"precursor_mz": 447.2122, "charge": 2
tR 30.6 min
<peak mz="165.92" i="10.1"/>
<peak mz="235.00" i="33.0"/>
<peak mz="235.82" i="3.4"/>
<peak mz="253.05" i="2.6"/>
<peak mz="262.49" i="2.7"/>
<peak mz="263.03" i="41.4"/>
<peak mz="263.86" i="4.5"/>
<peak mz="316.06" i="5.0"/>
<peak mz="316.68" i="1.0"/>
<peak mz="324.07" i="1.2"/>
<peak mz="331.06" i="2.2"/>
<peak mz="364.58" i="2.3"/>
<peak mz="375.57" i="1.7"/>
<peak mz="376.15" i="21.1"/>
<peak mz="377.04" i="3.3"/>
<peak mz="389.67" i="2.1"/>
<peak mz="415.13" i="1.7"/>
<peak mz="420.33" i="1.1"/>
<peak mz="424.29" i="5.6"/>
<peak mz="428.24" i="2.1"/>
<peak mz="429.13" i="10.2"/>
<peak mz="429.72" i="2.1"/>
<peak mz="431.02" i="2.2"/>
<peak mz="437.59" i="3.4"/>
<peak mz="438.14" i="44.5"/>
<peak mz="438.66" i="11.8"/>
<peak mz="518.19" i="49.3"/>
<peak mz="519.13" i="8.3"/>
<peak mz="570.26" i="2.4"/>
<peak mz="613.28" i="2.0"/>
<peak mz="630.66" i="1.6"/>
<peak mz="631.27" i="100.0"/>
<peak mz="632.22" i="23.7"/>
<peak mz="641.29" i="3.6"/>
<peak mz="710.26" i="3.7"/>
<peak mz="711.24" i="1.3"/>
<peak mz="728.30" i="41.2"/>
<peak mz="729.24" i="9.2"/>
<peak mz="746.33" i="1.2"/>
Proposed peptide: DFLGHASF
ID confidence: 99%
Modified residues: none; Monoisotopic mass: 892.4079 Da; Mass error: +2.2 ppm; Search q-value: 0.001; Cleavage: one end was not made by the enzyme; Stretches of unproven order: G4-H5
Interpreted peaks:
mz,ion
165.92,y1
253.05,y2
324.07,y3
518.19,y5
631.27,y6
316.06,y6++
389.67,y7++
263.03,b2
376.15,b3
570.26,b5
641.29,b6
728.30,b7
415.13,b4-H2O
710.26,b7-H2O
235.00,a2
438.14,p-H2O++
377.04,b3 iso1
519.13,y5 iso1
632.22,y6 iso1
729.24,b7 iso1

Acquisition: Sample details: organism: Homo sapiens; material: blood serum; extract: polymeric IgA1 fraction. The peptides come from proteins digested with trypsin. MS/MS acquired on LTQ Orbitrap Velos. Fragment tolerance: 0.5 m/z.